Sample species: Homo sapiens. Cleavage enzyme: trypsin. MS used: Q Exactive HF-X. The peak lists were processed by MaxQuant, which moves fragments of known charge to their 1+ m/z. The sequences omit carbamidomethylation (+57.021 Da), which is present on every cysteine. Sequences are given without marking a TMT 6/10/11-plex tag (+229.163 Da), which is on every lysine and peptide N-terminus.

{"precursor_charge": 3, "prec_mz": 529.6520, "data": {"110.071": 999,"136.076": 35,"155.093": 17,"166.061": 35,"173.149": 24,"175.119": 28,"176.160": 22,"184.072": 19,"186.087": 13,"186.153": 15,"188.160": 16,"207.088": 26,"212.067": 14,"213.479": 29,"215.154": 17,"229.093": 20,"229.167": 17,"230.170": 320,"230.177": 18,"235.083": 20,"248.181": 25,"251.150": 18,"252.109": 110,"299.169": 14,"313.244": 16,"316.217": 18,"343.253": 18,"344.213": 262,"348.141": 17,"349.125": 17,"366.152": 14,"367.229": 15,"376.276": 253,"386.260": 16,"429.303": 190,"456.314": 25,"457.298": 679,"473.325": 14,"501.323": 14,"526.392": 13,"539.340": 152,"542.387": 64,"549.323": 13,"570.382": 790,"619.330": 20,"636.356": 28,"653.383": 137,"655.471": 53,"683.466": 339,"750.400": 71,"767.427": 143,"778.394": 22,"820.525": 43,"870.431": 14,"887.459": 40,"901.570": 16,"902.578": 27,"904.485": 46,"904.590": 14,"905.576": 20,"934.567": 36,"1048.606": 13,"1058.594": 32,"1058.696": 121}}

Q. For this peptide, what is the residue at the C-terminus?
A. Lysine, i.e. K.

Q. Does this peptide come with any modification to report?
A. The answer is no.

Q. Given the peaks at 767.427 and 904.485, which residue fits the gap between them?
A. Delta = 137.058; match: histidine (H) (residue mass 137.059).

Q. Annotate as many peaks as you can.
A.
376.276: y1
539.340: y2
653.383: y3
767.427: y4
904.485: y5
344.213: b1
457.298: b2
570.382: b3
683.466: b4
820.525: b5
934.567: b6
1048.606: b7
636.356: y3-NH3
750.400: y4-NH3
887.459: y5-NH3
316.217: a1
429.303: a2
542.387: a3
655.471: a4
229.093: internal-NN
251.150: internal-IH
252.109: internal-HN
366.152: internal-HNN
110.071: immonium H
136.076: immonium Y
230.170: cleaved tag

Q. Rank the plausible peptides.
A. NILIHNNYK
Match probability: 99%

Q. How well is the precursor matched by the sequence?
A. The calculated m/z equals 529.6521; accordingly, the error equals -0.3 ppm.